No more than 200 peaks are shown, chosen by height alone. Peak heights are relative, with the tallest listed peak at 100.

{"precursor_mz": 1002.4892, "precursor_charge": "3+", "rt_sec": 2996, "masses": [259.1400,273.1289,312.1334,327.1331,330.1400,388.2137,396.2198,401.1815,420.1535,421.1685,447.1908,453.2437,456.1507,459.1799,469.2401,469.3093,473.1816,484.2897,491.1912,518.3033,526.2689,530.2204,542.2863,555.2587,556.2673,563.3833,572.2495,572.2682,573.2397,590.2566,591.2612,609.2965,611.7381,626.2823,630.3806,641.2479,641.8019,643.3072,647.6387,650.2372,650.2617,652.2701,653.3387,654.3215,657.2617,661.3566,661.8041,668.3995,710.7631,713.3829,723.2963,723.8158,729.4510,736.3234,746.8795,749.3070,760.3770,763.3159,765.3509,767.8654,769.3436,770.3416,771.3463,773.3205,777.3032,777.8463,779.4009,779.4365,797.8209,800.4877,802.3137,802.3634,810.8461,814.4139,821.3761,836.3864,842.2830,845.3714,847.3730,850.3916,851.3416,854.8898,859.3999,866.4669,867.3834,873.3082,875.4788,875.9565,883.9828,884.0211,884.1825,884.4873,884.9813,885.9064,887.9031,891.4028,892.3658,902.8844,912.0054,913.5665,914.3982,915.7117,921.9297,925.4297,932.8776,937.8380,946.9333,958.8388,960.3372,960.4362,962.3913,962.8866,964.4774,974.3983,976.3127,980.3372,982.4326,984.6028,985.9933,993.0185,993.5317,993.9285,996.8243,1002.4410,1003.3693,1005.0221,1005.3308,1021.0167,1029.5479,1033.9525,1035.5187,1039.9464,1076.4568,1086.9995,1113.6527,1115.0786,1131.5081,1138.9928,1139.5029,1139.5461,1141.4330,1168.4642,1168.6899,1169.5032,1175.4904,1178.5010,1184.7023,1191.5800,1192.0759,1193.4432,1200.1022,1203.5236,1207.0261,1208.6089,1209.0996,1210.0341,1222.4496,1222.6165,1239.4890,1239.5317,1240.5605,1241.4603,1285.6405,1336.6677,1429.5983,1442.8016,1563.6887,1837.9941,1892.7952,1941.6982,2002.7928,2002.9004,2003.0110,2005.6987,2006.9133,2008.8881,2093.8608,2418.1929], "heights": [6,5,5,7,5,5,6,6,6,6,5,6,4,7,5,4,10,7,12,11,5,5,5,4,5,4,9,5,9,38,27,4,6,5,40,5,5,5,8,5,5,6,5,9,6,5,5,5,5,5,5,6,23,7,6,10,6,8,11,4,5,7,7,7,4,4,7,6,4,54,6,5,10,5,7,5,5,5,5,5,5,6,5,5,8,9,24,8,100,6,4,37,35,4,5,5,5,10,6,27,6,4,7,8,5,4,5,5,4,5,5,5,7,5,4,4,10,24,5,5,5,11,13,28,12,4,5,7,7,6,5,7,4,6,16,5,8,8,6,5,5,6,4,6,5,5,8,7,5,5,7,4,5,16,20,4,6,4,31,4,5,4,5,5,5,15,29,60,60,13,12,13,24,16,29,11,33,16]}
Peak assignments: y6 (630.3806), y7 +V (729.4510), y8 +A (800.4877), y9 +L (913.5665), y10 +A (984.6028), y11 +E (1113.6527), y12 +A (1184.7023), y15 +GSN (1442.8016), y18++ +PNL (883.9828), y19 +A (1837.9941), y21++ +GY (1029.5479), y25++ (1208.6089), b4 (420.1535), b5 +A (491.1912), b6 +V (590.2566), b12 (1168.4642), b13 +A (1239.4890), b16 +PNL (1563.6887), b20 (1892.7952), y10-NH3++ (484.2897), y15-NH3++ (713.3829), y18-NH3++ (875.4788), y21-NH3++ (1021.0167), y25-NH3++ (1200.1022), b5-H2O (473.1816), b6-H2O (572.2495), b6-NH3 (573.2397), b13-CH4SO (1175.4904), b13-NH3 (1222.4496), precursor-NH3+++ (996.8243), internal GSNA (330.1400), internal PNLGS (469.2401), b6 M+1 (591.2612), y18++ M+1 (884.4873), y18++ M+2 (884.9813)
Call: GM[Oxidation]NTAVGDEGGYAPNLGSNAEALAVIAEAVK (0.90)
Modified residues: oxidation on M2; Chemical formula: C127H205N35O47S; Theoretical neutral mass: 3004.4448 Da; Intensity explained: 45%; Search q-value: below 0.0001; From protein: Enolase (eno, P0A6Q1); Stretches of unproven order: G1-T4, G7-G10, G11-Y12, P14-L16, G17-N19, I26-K31

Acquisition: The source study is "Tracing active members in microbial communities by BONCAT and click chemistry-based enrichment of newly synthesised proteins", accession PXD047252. The study covers Saccharomyces cerevisiae and Escherichia coli str. K-12 substr. W3110. Sample details: extract: newly synthesised protein eluate (amino acid-blocked streptavidin beads). The digestion used trypsin. For these measurements the instrument was Bruker Daltonics timsTOF series.